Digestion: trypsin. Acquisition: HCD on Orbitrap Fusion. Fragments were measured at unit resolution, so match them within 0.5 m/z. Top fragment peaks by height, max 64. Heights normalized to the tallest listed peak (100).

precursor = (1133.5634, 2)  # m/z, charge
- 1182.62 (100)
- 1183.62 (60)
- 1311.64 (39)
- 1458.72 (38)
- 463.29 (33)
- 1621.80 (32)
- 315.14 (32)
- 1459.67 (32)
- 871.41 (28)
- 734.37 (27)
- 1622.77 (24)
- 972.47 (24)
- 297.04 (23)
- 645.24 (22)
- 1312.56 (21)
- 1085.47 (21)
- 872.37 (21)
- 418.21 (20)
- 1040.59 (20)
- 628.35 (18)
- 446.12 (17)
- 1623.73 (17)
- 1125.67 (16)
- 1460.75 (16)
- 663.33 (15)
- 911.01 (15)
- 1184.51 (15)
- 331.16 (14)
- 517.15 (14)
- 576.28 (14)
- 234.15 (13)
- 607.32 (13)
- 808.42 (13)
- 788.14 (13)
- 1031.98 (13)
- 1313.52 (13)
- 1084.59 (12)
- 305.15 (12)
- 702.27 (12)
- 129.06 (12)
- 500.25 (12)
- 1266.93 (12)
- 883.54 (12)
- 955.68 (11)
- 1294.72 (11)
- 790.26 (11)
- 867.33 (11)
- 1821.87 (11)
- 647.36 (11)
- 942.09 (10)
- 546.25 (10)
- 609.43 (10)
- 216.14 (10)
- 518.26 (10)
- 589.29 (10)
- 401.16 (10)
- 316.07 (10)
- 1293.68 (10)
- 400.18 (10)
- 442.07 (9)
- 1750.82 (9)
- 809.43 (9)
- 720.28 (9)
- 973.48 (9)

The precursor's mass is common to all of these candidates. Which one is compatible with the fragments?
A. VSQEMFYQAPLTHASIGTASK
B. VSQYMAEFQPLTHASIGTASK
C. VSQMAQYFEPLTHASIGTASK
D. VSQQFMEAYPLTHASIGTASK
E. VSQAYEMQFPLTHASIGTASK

Choice C (VSQMAQYFEPLTHASIGTASK).

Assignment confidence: confident
Peak labels: 1182.62 = y12 | 1183.62 = y12 isotope | 1311.64 = y13 | 1458.72 = y14 | 463.29 = y5 | 1621.80 = y15 | 315.14 = b3 | 1459.67 = y14 isotope | 871.41 = y9 | 734.37 = y8 | 1622.77 = y15 isotope | 972.47 = y10 | 297.04 = b3-H2O | 645.24 = b6 | 1312.56 = y13 isotope | 1085.47 = y11 | 418.21 = a4 | 1040.59 = y19++ | 628.35 = b6-NH3 | 446.12 = b4 | 663.33 = y7 | 911.01 = y17++ | 517.15 = b5 | 576.28 = y6 | 234.15 = y2 | 808.42 = b7 | 305.15 = y3 | 129.06 = y1-H2O | 500.25 = b5-NH3 | 1294.72 = b11 or y13-NH3 | 790.26 = b7-H2O | 216.14 = y2-H2O | 1293.68 = y13-H2O | 973.48 = y10 isotope